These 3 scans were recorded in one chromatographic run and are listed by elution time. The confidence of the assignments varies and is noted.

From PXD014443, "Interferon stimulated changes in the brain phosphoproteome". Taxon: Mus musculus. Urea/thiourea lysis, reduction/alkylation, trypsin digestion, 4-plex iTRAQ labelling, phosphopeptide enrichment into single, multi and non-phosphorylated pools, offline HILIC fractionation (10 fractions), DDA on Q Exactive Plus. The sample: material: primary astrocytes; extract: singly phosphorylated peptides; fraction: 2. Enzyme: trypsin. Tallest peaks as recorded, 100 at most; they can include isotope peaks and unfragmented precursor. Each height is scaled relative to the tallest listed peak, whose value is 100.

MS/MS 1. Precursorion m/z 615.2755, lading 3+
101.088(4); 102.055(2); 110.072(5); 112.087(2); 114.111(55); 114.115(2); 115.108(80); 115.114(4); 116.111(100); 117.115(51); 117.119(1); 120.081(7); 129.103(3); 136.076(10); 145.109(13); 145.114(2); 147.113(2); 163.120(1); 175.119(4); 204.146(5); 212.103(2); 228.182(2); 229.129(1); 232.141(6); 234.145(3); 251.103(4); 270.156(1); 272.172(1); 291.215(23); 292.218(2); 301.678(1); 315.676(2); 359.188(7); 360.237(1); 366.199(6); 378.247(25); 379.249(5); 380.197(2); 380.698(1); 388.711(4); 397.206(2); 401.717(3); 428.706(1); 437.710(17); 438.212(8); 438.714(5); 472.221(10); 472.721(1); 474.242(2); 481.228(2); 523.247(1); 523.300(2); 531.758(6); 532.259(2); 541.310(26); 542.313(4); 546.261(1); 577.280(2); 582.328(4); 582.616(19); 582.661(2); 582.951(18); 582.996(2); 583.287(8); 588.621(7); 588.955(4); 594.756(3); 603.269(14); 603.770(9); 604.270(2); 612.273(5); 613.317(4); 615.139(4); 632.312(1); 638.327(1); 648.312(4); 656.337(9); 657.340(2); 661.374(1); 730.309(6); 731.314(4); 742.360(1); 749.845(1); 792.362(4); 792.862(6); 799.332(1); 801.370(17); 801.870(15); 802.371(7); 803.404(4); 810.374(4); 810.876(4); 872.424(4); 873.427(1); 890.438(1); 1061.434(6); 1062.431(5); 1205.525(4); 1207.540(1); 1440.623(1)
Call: [iTRAQ4plex]-SQNREDS[Phospho]FDYSK[iTRAQ4plex]
Certainty: confident, 99%
Identified fragments: 116.111 [reporter ion], 115.108 [reporter ion], 114.111 [reporter ion], 117.115 [reporter ion], 541.310 [y(3)], 378.247 [y(2)], 291.215 [y(1)], 582.616 [precursor-H3PO4+++], 582.951 [precursor-H3PO4+++ isotope], 437.710 [b(6)++], 603.269 [b(9)-H3PO4++], 145.109 [whole tag], 472.221 [b(7)-H3PO4++], 136.076 [imm(Y)], 656.337 [y(4)], 603.770 [b(9)-H3PO4++ isotope], 583.287 [precursor-H3PO4+++ 2nd isotope], 438.212 [b(6)++ isotope], 120.081 [imm(F)], 232.141 [b(1)], 438.714 [b(6)++ 2nd isotope], 379.249 [y(2) isotope], 204.146 [a(1)], 542.313 [y(3) isotope], 613.317 [b(4)-NH3], 803.404 [y(5)], 872.424 [y(6)-H3PO4], 1205.525 [b(9)-H3PO4], 115.114 [reporter ion], 251.103 [YS internal], 380.197 [b(5)++], 102.055 [imm(E)], 315.676 [b(4)++], 657.340 [y(4) isotope], 114.115 [reporter ion], 292.218 [y(1) isotope], 523.300 [y(3)-H2O], 474.242 [b(3)], 112.087 [imm(R-NH3)], 604.270 [b(9)-H3PO4++ 2nd isotope], 360.237 [y(2)-H2O], 428.706 [b(6)-H2O++], 742.360 [b(5)-NH3], 472.721 [b(7)-H3PO4++ isotope], 638.327 [y(4)-H2O], 380.698 [b(5)++ isotope], 117.119 [reporter ion], 873.427 [y(6)-H3PO4 isotope]

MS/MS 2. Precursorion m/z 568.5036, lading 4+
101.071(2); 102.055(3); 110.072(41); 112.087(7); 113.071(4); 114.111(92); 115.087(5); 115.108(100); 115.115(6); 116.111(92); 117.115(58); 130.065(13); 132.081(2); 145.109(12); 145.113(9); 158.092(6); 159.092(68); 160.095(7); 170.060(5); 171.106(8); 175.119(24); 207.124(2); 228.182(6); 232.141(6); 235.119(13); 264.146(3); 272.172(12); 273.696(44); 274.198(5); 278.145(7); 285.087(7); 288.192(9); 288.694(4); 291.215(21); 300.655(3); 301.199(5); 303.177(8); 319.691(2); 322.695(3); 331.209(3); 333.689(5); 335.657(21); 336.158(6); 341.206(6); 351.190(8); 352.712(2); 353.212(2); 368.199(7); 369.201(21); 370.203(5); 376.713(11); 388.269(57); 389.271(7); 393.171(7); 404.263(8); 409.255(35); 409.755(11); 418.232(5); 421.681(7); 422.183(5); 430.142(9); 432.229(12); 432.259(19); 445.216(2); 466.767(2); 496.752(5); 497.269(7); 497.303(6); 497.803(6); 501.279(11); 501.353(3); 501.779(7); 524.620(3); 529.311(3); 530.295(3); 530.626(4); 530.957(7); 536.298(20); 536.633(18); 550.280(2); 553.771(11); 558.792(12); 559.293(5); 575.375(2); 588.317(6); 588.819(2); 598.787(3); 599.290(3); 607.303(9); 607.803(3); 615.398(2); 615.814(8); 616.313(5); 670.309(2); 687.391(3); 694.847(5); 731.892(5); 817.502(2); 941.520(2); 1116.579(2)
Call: [iTRAQ4plex]-SHWDDGTNDS[Phospho]DLEK[iTRAQ4plex]GAR
Certainty: confident, 99%
Identified fragments: 115.108 [reporter ion], 116.111 [reporter ion], 114.111 [reporter ion], 159.092 [imm(W)], 117.115 [reporter ion], 110.072 [imm(H)], 409.255 [y(6)++], 175.119 [y(1)], 335.657 [b(4)++], 369.201 [b(2)], 558.792 [y(9)-H3PO4++], 145.109 [whole tag], 409.755 [y(6)++ isotope], 501.279 [y(8)-H3PO4++], 288.192 [y(4)++], 351.190 [b(2)-H2O], 303.177 [y(3)], 615.814 [y(10)-H3PO4++], 393.171 [b(5)++], 421.681 [b(6)++], 278.145 [b(3)++], 501.779 [y(8)-H3PO4++ isotope], 160.095 [imm(W) isotope], 112.087 [imm(R-NH3)], 232.141 [b(1)], 115.115 [reporter ion], 158.092 [y(1)-NH3], 336.158 [b(4)++ isotope], 341.206 [a(2)], 616.313 [y(10)-H3PO4++ isotope], 370.203 [b(2) isotope], 422.183 [b(6)++ isotope], 694.847 [y(12)-H3PO4++], 559.293 [y(9)-H3PO4++ isotope], 288.694 [y(4)++ isotope], 102.055 [imm(E)], 687.391 [y(5)-NH3], 817.502 [y(6)], 352.712 [y(5)++], 575.375 [y(4)], 670.309 [b(4)], 1116.579 [y(9)-H3PO4], 466.767 [y(7)++]

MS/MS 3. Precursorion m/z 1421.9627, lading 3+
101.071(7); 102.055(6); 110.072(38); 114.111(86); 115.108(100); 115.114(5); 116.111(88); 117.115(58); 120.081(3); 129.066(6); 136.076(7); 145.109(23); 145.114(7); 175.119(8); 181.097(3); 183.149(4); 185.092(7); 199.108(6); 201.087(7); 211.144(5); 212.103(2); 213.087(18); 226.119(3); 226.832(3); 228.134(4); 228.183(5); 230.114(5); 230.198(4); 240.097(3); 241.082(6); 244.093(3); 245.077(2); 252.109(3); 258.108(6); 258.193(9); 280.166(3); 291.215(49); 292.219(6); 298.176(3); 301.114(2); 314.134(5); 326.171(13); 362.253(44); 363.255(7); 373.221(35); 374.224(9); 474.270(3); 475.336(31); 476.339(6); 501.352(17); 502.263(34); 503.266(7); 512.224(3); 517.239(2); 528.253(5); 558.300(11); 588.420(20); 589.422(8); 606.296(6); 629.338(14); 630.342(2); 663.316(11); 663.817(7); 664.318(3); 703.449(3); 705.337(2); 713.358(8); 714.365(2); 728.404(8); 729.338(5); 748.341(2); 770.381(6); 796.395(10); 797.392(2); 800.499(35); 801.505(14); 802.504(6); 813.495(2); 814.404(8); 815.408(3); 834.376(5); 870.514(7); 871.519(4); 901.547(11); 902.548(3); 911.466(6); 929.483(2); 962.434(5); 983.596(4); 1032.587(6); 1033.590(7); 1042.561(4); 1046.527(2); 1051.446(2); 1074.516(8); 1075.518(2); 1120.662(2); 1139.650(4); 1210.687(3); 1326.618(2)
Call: [iTRAQ4plex]-IDEPNTPYHNMIGDDEDAYSDS[Phospho]EGNEVMTPDILAK[iTRAQ4plex]
Certainty: unlikely, 35%
Alternative assignments: [iTRAQ4plex]-IDEPNTPYHNMIGDDEDAYS[Phospho]DSEGNEVMTPDILAK[iTRAQ4plex], unlikely, 35%; [iTRAQ4plex]-IDEPNTPYHNMIGDDEDAY[Phospho]SDSEGNEVMTPDILAK[iTRAQ4plex], unlikely, 25%
Identified fragments, assuming the first: 115.108 [reporter ion], 116.111 [reporter ion], 114.111 [reporter ion], 117.115 [reporter ion], 291.215 [y(1)], 362.253 [y(2)], 110.072 [imm(H)], 373.221 [b(2)], 800.499 [y(6)], 502.263 [b(3)], 475.336 [y(3)], 145.109 [whole tag], 588.420 [y(4)], 213.087 [PD internal], 801.505 [y(6) isotope], 326.171 [PDI internal], 663.316 [b(10)++], 901.547 [y(7)], 796.395 [b(6)-H2O], 374.224 [b(2) isotope], 258.193 [b(1)], 713.358 [b(5)], 814.404 [b(6)], 589.422 [y(4) isotope], 1074.516 [b(8)], 136.076 [imm(Y)], 1033.590 [y(8) isotope], 185.092 [PD-CO internal], 363.255 [y(2) isotope], 503.266 [b(3) isotope], 663.817 [b(10)++ isotope], 1032.587 [y(8)], 292.219 [y(1) isotope], 476.339 [y(3) isotope], 606.296 [b(9)++], 199.108 [TP internal], 102.055 [imm(E)], 911.466 [b(7)], 802.504 [y(6) 2nd isotope], 115.114 [reporter ion], 314.134 [TPD internal], 230.198 [a(1)], 244.093 [NE internal], 474.270 [a(3)], 252.109 [HN internal], 902.548 [y(7) isotope], 664.318 [b(10)++ 2nd isotope], 703.449 [y(5)], 512.224 [PYHN internal], 181.097 [TP-H2O internal], 815.408 [b(6) isotope], 714.365 [b(5) isotope], 1046.527 [a(8)], 245.077 [DE internal], 212.103 [PN internal], 797.392 [b(6)-H2O isotope], 1075.518 [b(8) isotope], 301.114 [EGN internal]